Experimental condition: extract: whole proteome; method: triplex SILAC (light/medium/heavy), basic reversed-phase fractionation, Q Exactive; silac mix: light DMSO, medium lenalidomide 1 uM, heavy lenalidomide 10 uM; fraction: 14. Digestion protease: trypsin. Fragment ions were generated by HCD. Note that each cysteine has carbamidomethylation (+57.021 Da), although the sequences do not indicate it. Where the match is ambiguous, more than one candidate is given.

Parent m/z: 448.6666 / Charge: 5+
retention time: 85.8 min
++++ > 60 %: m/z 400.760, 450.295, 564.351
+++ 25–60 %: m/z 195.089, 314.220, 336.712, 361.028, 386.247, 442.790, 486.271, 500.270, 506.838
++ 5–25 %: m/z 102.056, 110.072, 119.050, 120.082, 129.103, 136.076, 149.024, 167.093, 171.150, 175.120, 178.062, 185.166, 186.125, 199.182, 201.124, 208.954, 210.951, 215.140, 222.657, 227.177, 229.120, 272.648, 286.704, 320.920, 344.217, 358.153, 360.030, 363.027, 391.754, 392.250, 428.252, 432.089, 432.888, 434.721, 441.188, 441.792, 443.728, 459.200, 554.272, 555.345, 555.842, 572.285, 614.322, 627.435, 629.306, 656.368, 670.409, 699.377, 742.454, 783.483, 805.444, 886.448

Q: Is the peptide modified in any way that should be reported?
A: No reportable modification.

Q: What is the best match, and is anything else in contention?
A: GHYTIGKEIIDLVLDRIRK
ID confidence: confident, 99%

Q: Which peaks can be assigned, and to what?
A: 102.056 (immonium E), 110.072 (immonium H), 129.103 (y1-18), 136.076 (immonium Y), 167.093 (a2), 186.125 (internal-GK), 195.089 (b2), 199.182 (internal-II-28), 201.124 (internal-ID-28), 215.140 (internal-TI), 227.177 (internal-II), 229.120 (internal-ID), 286.704 (y4^2), 344.217 (y5^2), 358.153 (b3), 391.754 (y6-18^2), 392.250 (y6-17^2), 400.760 (y6^2), 428.252 (internal-IGKE), 434.721 (b8-18^2), 441.188 (b4-18), 443.728 (b8^2), 450.295 (y7^2), 459.200 (b4), 500.270 (b9^2), 506.838 (y8^2), 554.272 (b5-18), 555.345 (y9-18^2), 555.842 (y9-17^2), 564.351 (y9^2), 572.285 (b5), 614.322 (b11^2), 629.306 (b6), 670.409 (y5-17), 783.483 (y6-17), 886.448 (b8)